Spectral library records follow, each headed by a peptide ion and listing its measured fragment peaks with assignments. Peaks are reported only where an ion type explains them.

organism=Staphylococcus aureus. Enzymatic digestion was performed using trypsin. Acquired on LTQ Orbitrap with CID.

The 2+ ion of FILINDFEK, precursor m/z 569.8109
[233.165,22] a(2)
[261.160,18] b(2)
[374.244,11] b(3)
[406.193,1] y(3)-NH3
[423.224,1] y(3)
[439.735,3] y(7) 2+
[459.333,2] a(4)
[487.329,4] b(4)
[538.251,2] y(4)
[560.802,2] precursor-H2O 2+
[652.294,18] y(5)
[765.378,26] y(6)
[878.461,100] y(7)
Estimated confidence: firm

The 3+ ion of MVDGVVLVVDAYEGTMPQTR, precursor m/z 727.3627
[501.278,100] y(4)
[502.235,8] b(5)
[601.302,8] b(6)
[632.320,16] y(5)
[684.318,13] y(12) 2+
[714.386,17] b(7)
[781.383,4] y(14)-H2O 2+
[790.389,24] y(7)
[813.454,18] b(8)
[830.922,11] y(15)-H2O 2+
[912.523,9] b(9)
[919.427,7] y(8)
[966.482,16] y(18)-H2O 2+
[1027.550,3] b(10)
[1082.502,4] y(9)
[1098.581,8] b(11)
[1390.691,4] b(13)
[1530.756,9] b(15)-H2O
[1548.774,5] b(15)
Estimated confidence: firm